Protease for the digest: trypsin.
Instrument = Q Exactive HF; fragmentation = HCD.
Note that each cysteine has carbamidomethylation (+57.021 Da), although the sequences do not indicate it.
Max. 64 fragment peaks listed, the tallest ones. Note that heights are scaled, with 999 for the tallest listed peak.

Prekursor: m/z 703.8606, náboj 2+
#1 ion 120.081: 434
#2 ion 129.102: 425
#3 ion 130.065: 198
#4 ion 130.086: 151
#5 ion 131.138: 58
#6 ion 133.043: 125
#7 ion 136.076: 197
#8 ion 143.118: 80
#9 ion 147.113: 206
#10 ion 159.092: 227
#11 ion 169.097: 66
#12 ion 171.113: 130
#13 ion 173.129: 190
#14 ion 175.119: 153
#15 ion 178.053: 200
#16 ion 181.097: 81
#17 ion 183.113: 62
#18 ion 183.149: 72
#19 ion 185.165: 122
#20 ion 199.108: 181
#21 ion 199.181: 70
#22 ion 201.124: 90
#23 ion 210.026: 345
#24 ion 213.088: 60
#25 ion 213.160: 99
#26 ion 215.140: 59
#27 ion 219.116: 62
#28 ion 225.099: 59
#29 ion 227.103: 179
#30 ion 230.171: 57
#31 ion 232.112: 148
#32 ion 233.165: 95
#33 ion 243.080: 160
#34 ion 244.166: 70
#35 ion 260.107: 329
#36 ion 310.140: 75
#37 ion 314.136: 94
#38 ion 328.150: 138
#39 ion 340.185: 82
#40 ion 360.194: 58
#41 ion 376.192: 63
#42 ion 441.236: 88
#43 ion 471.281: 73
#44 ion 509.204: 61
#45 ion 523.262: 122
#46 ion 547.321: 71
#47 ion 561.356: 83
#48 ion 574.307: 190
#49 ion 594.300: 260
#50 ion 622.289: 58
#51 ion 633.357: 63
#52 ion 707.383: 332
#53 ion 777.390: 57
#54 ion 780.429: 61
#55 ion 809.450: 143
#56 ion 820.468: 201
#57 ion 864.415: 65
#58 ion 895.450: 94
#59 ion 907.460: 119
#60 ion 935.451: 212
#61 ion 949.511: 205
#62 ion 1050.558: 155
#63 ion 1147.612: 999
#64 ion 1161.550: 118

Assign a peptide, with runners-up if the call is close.
VCPTEIIAFSNR
Estimated probability: 0.99

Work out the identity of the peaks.
- 1147.612: y10
- 120.081: F immonium
- 707.383: y6
- 260.107: b2
- 594.300: y5
- 949.511: y8
- 820.468: y7
- 574.307: y10(2+)
- 1050.558: y9
- 175.119: y1
- 232.112: a2
- 328.150: PTE internal
- 133.043: C(cam) immonium
- 523.262: y4
- 441.236: PTEI internal
- 310.140: PTE-18 internal
- 376.192: y3

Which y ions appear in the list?
y1, y3, y4, y5, y6, y7, y8, y9 and y10.

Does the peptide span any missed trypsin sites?
None present.

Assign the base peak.
The ion y10 accounts for m/z 1147.612: the last 10 residues (PTEIIAFSNR), charge 1+.